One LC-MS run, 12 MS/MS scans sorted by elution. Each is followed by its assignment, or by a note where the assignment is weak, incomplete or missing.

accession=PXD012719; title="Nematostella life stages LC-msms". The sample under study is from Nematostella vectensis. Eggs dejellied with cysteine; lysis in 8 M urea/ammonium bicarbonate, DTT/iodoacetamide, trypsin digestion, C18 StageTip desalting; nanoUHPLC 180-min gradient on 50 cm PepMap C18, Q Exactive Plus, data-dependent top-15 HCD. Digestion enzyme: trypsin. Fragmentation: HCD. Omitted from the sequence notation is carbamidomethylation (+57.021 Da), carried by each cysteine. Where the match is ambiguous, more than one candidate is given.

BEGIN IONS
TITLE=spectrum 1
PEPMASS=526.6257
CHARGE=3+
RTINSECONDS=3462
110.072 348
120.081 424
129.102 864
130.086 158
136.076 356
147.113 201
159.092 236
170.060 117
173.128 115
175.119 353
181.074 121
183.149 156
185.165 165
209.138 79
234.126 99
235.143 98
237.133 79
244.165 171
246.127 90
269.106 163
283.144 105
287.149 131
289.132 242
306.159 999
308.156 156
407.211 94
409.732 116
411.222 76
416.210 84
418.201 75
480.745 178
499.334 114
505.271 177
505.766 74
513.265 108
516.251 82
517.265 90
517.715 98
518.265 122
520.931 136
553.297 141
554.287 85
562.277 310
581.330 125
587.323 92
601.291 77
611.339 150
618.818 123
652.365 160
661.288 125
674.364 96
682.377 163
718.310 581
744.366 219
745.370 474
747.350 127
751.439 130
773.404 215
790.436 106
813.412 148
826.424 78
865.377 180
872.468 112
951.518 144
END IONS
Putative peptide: TKGEPIAEVVDKYK selected as M+1 - 99%
Chemical formula: C71H117N17O23
Share of listed intensity explained: 22%
Bonds covered: 8 of 13
Protein's organism: Nematostella vectensis
Observed mass: 1576.855 Da (M+1 peak)
Peak identities:
ion	m/z
y1-H2O	129.102
y1-NH3	130.086
immonium Y	136.076
y1	147.113
b4	416.210
b5	513.265
y4	553.297
y10 2+	581.330
y5	652.365
y12 2+	674.364
y6	751.439
b8	826.424
y8	951.518

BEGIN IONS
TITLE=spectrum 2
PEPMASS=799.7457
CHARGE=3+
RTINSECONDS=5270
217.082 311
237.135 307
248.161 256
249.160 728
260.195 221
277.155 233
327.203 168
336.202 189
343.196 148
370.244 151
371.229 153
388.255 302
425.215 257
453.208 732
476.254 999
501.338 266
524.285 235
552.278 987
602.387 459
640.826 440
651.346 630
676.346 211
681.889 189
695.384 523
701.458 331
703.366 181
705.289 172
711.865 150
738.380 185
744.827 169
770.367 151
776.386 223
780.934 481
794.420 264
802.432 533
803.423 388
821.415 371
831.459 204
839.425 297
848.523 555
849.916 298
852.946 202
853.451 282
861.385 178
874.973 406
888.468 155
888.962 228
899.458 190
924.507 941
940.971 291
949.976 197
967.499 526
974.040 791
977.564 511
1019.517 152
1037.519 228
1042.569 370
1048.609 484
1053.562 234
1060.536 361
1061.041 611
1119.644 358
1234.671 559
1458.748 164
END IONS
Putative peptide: LYWGTATTGRPHVAYFVPMTK selected as M+1 - 90%
Chemical formula: C113H166N28O28S
Share of listed intensity explained: 23%
Bonds covered: 7 of 20
Protein's organism: Nematostella vectensis
Observed mass: 2396.215 Da (M+1 peak)
Peak identities:
ion	m/z
y2	248.161
a2	249.160
b2	277.155
y4	476.254
b13-H2O 2+	711.865
y14 2+	802.432
y15 2+	852.946
y15 2+ M+1	853.451
y16 2+	888.468
y16 2+ M+1	888.962
y18 2+	967.499
y19 2+	1060.536
y19 2+ M+1	1061.041

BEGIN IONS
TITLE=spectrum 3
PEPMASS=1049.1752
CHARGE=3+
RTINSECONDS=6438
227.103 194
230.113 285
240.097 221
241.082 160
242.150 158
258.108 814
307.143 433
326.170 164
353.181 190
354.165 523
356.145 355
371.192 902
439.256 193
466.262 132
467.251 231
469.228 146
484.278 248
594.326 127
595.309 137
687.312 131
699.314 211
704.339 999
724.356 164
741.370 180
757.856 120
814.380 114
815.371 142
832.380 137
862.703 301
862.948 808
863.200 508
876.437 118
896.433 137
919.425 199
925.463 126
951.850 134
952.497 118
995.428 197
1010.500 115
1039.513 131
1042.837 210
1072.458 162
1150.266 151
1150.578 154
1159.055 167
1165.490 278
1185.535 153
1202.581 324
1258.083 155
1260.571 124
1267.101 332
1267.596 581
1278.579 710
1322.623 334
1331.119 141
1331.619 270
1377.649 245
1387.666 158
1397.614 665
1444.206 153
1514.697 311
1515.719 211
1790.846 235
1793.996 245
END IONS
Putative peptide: QELLQESGNQNIYLHVLDMSQPSNVCK selected as M+1 - 99%
Chemical formula: C133H214N38O46S2
Share of listed intensity explained: 66%
Bonds covered: 14 of 26
Observed mass: 3144.504 Da (M+1 peak)
Peak identities:
ion	m/z
a2	230.113
b2-H2O	240.097
b2-NH3	241.082
int(LQ)	242.150
b2	258.108
y2	307.143
b3-H2O	353.181
b3-NH3	354.165
b3	371.192
b4-H2O	466.262
b4-NH3	467.251
b4	484.278
b5-H2O	594.326
b5-NH3	595.309
y6-NH3	687.312
y6	704.339
b6-NH3	724.356
b6	741.370
y13 2+	757.856
y7-H2O	814.380
y7-NH3	815.371
y8	919.425
b16-NH3 2+	925.463
b18-NH3 2+	1039.513
parent-H2O 3+	1042.837
y20 2+	1159.055
y10	1165.490
y21 2+	1202.581
y22-H2O 2+	1258.083
y11-H2O	1260.571
y22 2+	1267.101
y22 2+ M+1	1267.596
y11	1278.579
y23 2+	1331.119
y23 2+ M+1	1331.619
y12	1377.649
y24 2+	1387.666
y25 2+	1444.206
y13	1514.697
y15	1790.846

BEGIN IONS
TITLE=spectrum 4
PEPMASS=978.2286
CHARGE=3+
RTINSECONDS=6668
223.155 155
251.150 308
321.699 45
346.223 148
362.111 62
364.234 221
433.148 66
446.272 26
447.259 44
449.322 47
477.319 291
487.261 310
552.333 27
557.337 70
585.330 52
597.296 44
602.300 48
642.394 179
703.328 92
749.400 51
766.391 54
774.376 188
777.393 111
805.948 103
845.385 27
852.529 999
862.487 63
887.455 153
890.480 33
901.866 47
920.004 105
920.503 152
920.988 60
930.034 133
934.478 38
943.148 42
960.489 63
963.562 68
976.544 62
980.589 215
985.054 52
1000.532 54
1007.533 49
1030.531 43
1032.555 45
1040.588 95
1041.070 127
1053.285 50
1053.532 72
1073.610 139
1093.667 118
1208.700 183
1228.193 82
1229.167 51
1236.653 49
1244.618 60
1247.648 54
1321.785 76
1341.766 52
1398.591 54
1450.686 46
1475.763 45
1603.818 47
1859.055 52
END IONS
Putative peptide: HLILPEKNQPPTELLDLQPLPVSALR selected as M+1 - 90%
Chemical formula: C134H223N35O38
Share of listed intensity explained: 61%
Bonds covered: 12 of 25
Protein's organism: Nematostella vectensis
Observed mass: 2931.664 Da (M+1 peak)
Peak identities:
ion	m/z
a2	223.155
b2	251.150
y6 2+	321.699
b3-H2O	346.223
b3	364.234
y4	446.272
a4	449.322
b4	477.319
int(PEKNQ)	597.296
y6	642.394
b13 2+	749.400
b14 2+	805.948
y8	852.529
b15 2+	862.487
b16 2+	920.004
b16 2+ M+1	920.503
y17 2+	930.034
y9-NH3	963.562
b17 2+	976.544
y9	980.589
y18-H2O 2+	985.054
b9	1073.610
y10	1093.667
y11	1208.700
y22 2+	1228.193
y12	1321.785
y17	1859.055

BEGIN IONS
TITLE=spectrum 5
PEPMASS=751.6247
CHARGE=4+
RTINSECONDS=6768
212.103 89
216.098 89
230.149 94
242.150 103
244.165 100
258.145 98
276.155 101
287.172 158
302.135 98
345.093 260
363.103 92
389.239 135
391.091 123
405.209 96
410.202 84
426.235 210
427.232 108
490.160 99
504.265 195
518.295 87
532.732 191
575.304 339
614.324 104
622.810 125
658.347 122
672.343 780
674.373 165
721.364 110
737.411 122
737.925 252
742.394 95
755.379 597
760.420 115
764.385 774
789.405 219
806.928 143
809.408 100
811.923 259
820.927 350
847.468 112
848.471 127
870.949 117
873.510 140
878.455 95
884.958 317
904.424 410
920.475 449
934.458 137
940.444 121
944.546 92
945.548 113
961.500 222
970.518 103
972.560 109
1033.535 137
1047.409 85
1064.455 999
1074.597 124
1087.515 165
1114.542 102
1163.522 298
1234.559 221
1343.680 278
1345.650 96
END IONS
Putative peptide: TKADLDSLRDEVPSIQAVCDDVADIEK selected as M+1 - 99%
Chemical formula: C125H208N34O49S
Share of listed intensity explained: 65%
Bonds covered: 15 of 26
Protein's organism: Nematostella vectensis
Observed mass: 3002.470 Da (M+1 peak)
Peak identities:
ion	m/z
b2	230.149
int(IQ)	242.150
y2-H2O	258.145
y2	276.155
y3	389.239
int(CDD)	391.091
int(PSIQ)	426.235
int(VCDD)	490.160
y4	504.265
y9 2+	532.732
y5	575.304
b11 2+	622.810
b12 2+	672.343
y6	674.373
b14-H2O 2+	755.379
b14 2+	764.385
y7	789.405
b15-H2O 2+	811.923
b15 2+	820.927
b16 2+	884.958
y8	904.424
b17 2+	920.475
b18-NH3 2+	961.500
y9	1064.455
y10	1163.522
y11	1234.559
b12	1343.680

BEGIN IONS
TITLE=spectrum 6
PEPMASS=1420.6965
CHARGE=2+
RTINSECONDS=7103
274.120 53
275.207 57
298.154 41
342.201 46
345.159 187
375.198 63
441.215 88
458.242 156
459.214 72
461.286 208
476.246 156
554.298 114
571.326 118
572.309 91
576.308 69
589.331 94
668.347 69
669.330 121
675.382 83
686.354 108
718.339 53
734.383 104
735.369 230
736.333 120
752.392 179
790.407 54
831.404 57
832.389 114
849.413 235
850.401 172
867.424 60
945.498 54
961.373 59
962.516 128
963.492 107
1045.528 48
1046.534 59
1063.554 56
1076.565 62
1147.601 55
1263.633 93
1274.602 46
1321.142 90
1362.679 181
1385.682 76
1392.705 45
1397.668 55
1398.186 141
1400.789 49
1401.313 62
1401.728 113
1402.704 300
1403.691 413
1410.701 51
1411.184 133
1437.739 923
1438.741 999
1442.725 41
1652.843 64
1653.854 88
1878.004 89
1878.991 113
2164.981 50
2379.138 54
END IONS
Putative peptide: TPDNEEQFPKPLCVVFFDVDWKK selected as M+2 - 75%; TPDN(deam)EEQFPKPLCVVFFDVDWKK selected as M+1 - 10%; TPDNEEQ(deam)FPKPLCVVFFDVDWKK selected as M+1 - 5%
The extra dalton could be deamidation or an isotope peak.
Protein's organism: Nematostella vectensis
Observed mass: 2839.378 Da (M+2 peak)
Peak identities under the best match:
ion	m/z
y2	275.207
y3	461.286
y4	576.308
y5	675.382
y6	790.407
b8	961.373
parent-H2O 2+	1410.701
parent-NH3 2+	1411.184
y11	1442.725
y13	1652.843
y13 M+1	1653.854
y15	1878.004

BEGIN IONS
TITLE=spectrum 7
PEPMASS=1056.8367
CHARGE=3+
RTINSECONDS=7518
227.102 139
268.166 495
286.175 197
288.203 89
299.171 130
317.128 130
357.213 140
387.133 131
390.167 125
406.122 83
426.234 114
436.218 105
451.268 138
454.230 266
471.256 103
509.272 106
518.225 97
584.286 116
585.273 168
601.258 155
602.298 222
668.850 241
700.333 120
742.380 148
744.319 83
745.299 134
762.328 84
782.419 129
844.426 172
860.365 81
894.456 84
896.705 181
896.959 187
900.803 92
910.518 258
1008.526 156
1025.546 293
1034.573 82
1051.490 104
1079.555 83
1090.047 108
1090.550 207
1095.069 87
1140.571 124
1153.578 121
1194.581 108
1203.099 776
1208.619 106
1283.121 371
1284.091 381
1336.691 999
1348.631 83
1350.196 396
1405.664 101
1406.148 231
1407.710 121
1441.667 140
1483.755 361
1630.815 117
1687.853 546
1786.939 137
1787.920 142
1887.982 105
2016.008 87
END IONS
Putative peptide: ATIANMCPEYGATVGFFPVDDKSMLYLR selected as M+2 - 99%
Chemical formula: C142H216N34O42S3
Share of listed intensity explained: 73%
Bonds covered: 19 of 27
Protein's organism: Nematostella vectensis
Observed mass: 3167.488 Da (M+2 peak)
Peak identities:
ion	m/z
int(PE)	227.102
b3-H2O	268.166
b3	286.175
y2	288.203
int(IAN)	299.171
int(ANM)	317.128
b4	357.213
int(CPE)	387.133
int(PEY)	390.167
int(NMC)	406.122
y3	451.268
b5-NH3	454.230
b5	471.256
int(PEYGA)	518.225
b6-H2O	584.286
b6-NH3	585.273
b6	602.298
y11 2+	668.850
y12 2+	742.380
b7-H2O	744.319
b7-NH3	745.299
b7	762.328
y6	782.419
y14 2+	844.426
y7	910.518
y18 2+	1008.526
y8	1025.546
y19 2+	1090.047
y19 2+ M+1	1090.550
y9	1140.571
y21-NH3 2+	1194.581
y21 2+	1203.099
y22 2+	1283.121
y11	1336.691
y23 2+	1348.631
y24 2+	1405.664
y12	1483.755
y13	1630.815
y14	1687.853
y15	1786.939
y16	1887.982
y18	2016.008

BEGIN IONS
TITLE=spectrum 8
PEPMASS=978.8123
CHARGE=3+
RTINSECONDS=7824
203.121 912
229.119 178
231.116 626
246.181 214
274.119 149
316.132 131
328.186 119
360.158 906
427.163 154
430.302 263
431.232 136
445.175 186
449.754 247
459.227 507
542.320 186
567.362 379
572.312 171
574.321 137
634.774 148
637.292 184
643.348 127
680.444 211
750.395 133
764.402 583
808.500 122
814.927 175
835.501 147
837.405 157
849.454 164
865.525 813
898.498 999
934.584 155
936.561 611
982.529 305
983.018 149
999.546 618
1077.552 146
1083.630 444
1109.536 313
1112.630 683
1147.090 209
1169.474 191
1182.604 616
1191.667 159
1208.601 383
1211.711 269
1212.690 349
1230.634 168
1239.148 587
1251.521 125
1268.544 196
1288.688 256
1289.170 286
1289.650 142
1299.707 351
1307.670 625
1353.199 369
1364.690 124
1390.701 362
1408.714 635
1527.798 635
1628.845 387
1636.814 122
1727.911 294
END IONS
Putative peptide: FNTQEEYEQVFGSYVITPQVLNEAK selected as M+1 - 90%
Chemical formula: C133H197N31O44
Share of listed intensity explained: 17%
Bonds covered: 6 of 24
Protein's organism: Nematostella vectensis
Observed mass: 2933.415 Da (M+1 peak)
Peak identities:
ion	m/z
y8 2+	449.754
y5	574.321
y8	898.498
y9-NH3	982.529
y9	999.546
y10	1112.630
b9	1169.474
b10-NH3	1251.521
b10	1268.544

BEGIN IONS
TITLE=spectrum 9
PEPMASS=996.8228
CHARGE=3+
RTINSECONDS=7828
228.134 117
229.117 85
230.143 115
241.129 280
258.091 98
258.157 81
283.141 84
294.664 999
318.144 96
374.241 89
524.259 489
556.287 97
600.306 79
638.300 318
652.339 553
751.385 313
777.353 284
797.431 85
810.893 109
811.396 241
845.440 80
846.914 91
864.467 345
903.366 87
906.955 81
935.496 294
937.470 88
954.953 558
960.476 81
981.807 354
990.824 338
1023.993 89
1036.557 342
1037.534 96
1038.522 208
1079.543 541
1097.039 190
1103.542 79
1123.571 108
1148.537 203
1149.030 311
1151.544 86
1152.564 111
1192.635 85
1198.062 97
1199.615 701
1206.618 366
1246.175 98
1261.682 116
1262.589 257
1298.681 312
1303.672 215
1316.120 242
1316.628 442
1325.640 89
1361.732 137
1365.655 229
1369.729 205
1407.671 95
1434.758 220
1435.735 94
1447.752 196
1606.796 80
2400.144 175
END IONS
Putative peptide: TRVPSFYLDILEIGNYWGCDEGARR selected as M+1 - 90%
Chemical formula: C133H199N37O40S
Share of listed intensity explained: 34%
Bonds covered: 7 of 24
Protein's organism: Nematostella vectensis
Observed mass: 2987.447 Da (M+1 peak)
Peak identities:
ion	m/z
y4 2+	230.143
b2-NH3	241.129
b2	258.157
y5 2+	294.664
y13 2+	777.353
y8-NH3	903.366
y16 2+	954.953
parent-NH3 3+	990.824
b9	1079.543
b10	1192.635
y22 2+	1316.120
y22 2+ M+1	1316.628
y23 2+	1365.655
b12	1434.758
b20	2400.144

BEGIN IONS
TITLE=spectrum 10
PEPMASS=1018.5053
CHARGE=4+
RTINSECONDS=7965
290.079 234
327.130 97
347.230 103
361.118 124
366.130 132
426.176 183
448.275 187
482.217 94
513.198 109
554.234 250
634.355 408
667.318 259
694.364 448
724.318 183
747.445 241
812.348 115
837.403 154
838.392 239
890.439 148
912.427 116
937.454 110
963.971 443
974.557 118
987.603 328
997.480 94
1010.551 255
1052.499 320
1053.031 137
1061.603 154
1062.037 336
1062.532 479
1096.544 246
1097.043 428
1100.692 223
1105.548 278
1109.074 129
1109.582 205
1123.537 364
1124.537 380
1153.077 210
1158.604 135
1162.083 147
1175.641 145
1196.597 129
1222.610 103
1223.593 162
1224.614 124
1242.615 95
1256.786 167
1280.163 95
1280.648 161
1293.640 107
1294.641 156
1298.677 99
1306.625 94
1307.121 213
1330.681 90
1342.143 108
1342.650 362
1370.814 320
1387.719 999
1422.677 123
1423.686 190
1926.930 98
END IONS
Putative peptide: VVEFTPFHLIDNHTEFPVSLCEAPDNSNLIWTTVK selected as M+1 - 90%
Chemical formula: C186H277N45O56S
Share of listed intensity explained: 54%
Bonds covered: 15 of 34
Protein's organism: Nematostella vectensis
Observed mass: 4069.992 Da (M+1 peak)
Peak identities:
ion	m/z
int(CE)	290.079
int(PDN)	327.130
y3	347.230
int(CEA)	361.118
y4	448.275
y5	634.355
y12 2+	694.364
y6	747.445
b15 2+	890.439
b16 2+	963.971
y8	974.557
b18-H2O 2+	1053.031
y9	1061.603
b18 2+	1062.037
b18 2+ M+1	1062.532
b19-H2O 2+	1096.544
b19-NH3 2+	1097.043
b19 2+	1105.548
b20-H2O 2+	1153.077
y10-NH3	1158.604
b20 2+	1162.083
y10	1175.641
b11	1298.677
b22 2+	1306.625
b22 2+ M+1	1307.121
b23 2+	1342.143
b23 2+ M+1	1342.650
y12	1387.719
b16	1926.930

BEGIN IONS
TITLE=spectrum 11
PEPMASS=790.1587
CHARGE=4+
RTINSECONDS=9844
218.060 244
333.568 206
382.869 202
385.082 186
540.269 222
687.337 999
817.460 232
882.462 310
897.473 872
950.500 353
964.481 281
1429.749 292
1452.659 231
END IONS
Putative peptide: FPDDVIPIIAANMDTIGTFELAQALSQHK selected as M+2 - 60%; another sequence or form - 40%
Observed mass: 3156.606 Da (M+2 peak)
Peak identities:
ion	m/z
int(PDDVI)	540.269
b6	687.337
y8	882.462
b8	897.473
y13	1429.749

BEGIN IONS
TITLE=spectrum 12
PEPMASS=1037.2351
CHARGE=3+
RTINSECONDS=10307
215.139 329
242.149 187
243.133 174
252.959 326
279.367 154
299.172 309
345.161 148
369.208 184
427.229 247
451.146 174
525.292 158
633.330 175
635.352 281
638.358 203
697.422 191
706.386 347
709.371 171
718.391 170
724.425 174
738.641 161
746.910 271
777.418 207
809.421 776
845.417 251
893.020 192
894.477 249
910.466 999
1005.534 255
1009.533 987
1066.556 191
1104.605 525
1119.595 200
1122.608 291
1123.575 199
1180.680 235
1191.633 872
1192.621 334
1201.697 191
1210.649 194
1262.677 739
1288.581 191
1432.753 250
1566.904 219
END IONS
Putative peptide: ANLQPGQ(deam)TVLVTAAAGALGLASVDLAANVFGAK - 80%; ANLQPGQTVLVTAAAGALGLASVDLAANVFGAK selected as M+1 - 10%; another sequence or form - 10%
The extra dalton could be deamidation or an isotope peak.
Protein's organism: Nematostella vectensis
Observed mass: 3108.683 Da
Peak identities under the best match:
ion	m/z
int(LQ)	242.149
b3	299.172
b4	427.229
y6	635.352
y7	706.386
y8	777.418
b9	910.466
y10	1005.534
y11	1104.605
b11	1122.608
y12	1191.633
y13	1262.677
y15	1432.753